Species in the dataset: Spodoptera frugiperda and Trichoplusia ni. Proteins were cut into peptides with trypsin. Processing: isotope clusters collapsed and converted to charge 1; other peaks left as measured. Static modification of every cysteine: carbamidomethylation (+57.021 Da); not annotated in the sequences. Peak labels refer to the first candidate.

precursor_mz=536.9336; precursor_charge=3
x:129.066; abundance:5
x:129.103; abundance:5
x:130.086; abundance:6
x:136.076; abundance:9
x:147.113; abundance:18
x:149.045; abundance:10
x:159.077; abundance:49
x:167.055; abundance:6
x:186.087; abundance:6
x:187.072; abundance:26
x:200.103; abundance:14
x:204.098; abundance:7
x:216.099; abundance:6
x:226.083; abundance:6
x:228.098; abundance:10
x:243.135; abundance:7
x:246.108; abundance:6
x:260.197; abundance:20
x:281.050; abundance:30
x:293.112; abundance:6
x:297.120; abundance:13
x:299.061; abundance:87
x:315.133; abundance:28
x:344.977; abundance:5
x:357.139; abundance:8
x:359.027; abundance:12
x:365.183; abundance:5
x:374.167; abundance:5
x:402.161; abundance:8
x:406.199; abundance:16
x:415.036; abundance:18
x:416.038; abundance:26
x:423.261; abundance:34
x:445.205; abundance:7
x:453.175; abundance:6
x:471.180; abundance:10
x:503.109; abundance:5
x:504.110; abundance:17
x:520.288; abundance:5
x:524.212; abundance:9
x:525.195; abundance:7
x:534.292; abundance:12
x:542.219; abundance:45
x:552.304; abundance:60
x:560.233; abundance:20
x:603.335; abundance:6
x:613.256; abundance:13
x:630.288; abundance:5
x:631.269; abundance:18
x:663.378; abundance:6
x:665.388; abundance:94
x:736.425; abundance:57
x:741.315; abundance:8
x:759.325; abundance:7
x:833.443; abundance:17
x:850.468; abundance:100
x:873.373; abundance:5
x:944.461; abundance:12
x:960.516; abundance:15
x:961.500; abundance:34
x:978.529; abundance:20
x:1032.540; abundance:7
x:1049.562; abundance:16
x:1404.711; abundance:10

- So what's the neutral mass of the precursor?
  1607.779 Da, obtained as 3 × (m/z − 1.00728).

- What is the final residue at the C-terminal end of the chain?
  Lysine, i.e. K.

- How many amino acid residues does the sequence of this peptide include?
  Number of residues: 15.

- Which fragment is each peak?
  147.113 y(1) +K, 260.197 y(2) +L, 423.261 y(3) +Y, 552.304 y(4) +E, 665.388 y(5) +L, 736.425 y(6) +A, 850.468 y(7) +N, 978.529 y(8) +Q, 1049.562 y(9) +A, 187.072 b(2) +DA, 315.133 b(3) +Q, 402.161 b(4) +S, 560.233 b(6) +SA, 631.269 b(7) +A, 759.325 b(8) +Q, 873.373 b(9) +N, 129.103 y(1)-H2O, 130.086 y(1)-NH3, 534.292 y(4)-H2O, 833.443 y(7)-NH3, 960.516 y(8)-H2O, 961.500 y(8)-NH3, 1032.540 y(9)-NH3, 1404.711 y(13)-H2O, 297.120 b(3)-H2O, 471.180 b(5)-H2O, 542.219 b(6)-H2O, 613.256 b(7)-H2O, 741.315 b(8)-H2O, 159.077 a(2), 374.167 a(4), 186.087 int. NA, 200.103 int. AQ, 216.099 int. QS, 228.098 int. SSA-H2O, 243.135 int. LE, 246.108 int. SSA, 293.112 int. EY, 406.199 int. LEY, 136.076 Imm-Y

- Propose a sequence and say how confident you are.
  * DAQSSAAQNALEYLK [99%]